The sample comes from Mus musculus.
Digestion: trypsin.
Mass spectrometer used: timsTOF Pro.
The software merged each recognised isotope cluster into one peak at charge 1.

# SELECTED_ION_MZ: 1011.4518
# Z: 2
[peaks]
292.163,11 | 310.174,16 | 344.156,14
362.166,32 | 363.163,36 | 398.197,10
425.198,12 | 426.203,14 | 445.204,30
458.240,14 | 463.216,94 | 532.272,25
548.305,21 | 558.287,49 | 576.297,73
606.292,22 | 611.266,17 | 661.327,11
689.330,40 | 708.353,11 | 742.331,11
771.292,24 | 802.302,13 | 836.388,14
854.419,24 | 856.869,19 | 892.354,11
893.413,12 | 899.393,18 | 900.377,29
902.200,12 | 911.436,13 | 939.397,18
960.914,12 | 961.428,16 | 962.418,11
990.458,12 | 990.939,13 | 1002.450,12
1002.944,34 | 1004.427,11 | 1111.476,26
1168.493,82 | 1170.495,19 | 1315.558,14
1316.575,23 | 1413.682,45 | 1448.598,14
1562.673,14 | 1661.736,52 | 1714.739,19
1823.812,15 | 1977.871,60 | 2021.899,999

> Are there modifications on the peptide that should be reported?
Yes: carbamidomethylation on C12.

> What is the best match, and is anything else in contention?
TPYTIMFGPDKC(cam)GEDYK
Estimated probability: 0.99

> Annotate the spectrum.
precursor = 2021.90, b4 = 463.22, y10 = 1168.49, b5 = 576.30, b5-H2O = 558.29, b6-H2O = 689.33, precursor-NH3 2+ = 1002.94, b3 = 362.17, b4-H2O = 445.20, y9 = 1111.48, y6 = 771.29, b7 = 854.42, internal-PYTIM = 606.29, a5 = 548.31, b15 2+ = 856.87, y7 = 899.39, y5 = 611.27, y2 = 310.17, y15 = 1823.81, b7-H2O = 836.39, y11 = 1315.56, b3-H2O = 344.16, b8 = 911.44, y16 2+ = 960.91, b8-H2O = 893.41, y3 = 425.20, precursor-H2O 2+ = 1002.45, b9-H2O = 990.46, y2-H2O = 292.16

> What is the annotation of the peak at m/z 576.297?
It is b5 at m/z 576.297: the first 5 residues (TPYTI), charge 1+.

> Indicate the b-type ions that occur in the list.
b3, b4, b5, b7, b8 and b15.

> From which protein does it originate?
Calnexin (Canx, P35564), residues 184 to 200.